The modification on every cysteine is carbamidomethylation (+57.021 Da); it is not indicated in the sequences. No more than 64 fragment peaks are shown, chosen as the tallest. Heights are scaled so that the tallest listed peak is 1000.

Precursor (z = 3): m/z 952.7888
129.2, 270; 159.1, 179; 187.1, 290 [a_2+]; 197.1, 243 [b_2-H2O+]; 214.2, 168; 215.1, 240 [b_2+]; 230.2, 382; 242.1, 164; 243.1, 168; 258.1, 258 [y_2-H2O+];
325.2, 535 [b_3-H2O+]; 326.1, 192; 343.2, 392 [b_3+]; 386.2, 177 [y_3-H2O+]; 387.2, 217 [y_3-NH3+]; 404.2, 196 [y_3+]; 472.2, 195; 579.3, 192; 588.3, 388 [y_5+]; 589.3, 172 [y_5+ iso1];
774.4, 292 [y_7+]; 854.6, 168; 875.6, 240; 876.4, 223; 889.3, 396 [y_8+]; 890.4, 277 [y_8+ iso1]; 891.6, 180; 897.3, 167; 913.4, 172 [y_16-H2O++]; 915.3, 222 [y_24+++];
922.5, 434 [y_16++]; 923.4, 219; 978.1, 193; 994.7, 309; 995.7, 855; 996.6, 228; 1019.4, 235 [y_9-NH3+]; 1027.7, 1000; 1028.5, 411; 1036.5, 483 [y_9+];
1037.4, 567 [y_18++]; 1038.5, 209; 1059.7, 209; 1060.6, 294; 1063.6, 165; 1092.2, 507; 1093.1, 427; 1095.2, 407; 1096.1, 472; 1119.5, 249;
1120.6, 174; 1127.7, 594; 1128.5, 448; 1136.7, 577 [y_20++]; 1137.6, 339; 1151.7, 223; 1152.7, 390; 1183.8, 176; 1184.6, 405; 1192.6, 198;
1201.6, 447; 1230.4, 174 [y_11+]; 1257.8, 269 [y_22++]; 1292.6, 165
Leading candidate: ITQLEAQTQHFAEEGHFDADALQEK, 90%
Precursor mass error: +2.9 ppm; Explained intensity: 36%; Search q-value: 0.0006; Source protein: Spectrin alpha chain (A0A913XIN2); Position in protein: 1660-1684; Species: Exaiptasia diaphana; Observed mass: 2855.345 Da

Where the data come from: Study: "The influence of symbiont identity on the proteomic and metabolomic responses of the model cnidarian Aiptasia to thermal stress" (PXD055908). The sample originates from Exaiptasia diaphana. Host fraction separated from symbionts by centrifugation, freeze-dried; proteins from metabolite-extraction pellet by filter-aided prep (SDC, reduction, alkylation, trypsin), C18 desalting; nanoLC C18 gradient, Orbitrap Fusion Lumos DDA top-20 HCD, ion-trap MS2. Recorded for this sample: material: host tissue fraction (symbionts removed). Peptides were generated by digestion with trypsin. Spectra were recorded on Orbitrap Fusion Lumos using HCD fragmentation. The fragment scans are low resolution (about ±0.5 m/z).